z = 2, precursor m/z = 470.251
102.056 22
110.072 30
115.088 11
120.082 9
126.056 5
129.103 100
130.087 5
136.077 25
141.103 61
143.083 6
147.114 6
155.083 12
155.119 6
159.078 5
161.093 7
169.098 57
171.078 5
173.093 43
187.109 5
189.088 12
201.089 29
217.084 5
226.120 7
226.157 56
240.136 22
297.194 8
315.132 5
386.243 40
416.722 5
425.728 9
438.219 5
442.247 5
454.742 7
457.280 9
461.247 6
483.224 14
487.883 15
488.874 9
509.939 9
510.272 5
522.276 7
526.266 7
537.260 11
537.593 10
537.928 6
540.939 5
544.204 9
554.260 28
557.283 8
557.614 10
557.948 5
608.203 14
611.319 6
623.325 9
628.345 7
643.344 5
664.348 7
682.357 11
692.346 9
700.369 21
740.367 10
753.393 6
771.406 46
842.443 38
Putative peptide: PAAGGEAPKAA, 99%
Modifications: none
Monoisotopic mass: 938.4821 Da
Matched intensity: 43%
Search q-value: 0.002
Source protein: Brain acid soluble protein 1 (BASP1, P80723)
Measured neutral mass: 938.487 Da
Assignments:
  161.093 y2
  386.243 y4
  457.280 y5
  643.344 y7
  700.369 y8
  771.406 y9
  842.443 y10
  169.098 b2
  240.136 b3
  483.224 b6
  554.260 b7
  425.728 b10 2+
  143.083 y2-H2O
  682.357 y8-H2O
  753.393 y9-H2O
  416.722 b10-H2O 2+
  141.103 a2
  526.266 a7
  461.247 p-H2O 2+
  297.194 int. APK
  315.132 int. AGGE
  102.056 Imm-E

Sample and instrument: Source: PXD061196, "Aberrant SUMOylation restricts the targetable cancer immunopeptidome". Derived from Homo sapiens. Sample conditions: strain: Karpas-1106P; material: cells (cell line); health: primary mediastinal large B-cell lymphoma; extract: HLA class-I bound peptides (W6/32 immunopurification). The peptides were not produced by a protease digestion step. Instrument and fragmentation method: Q Exactive, HCD.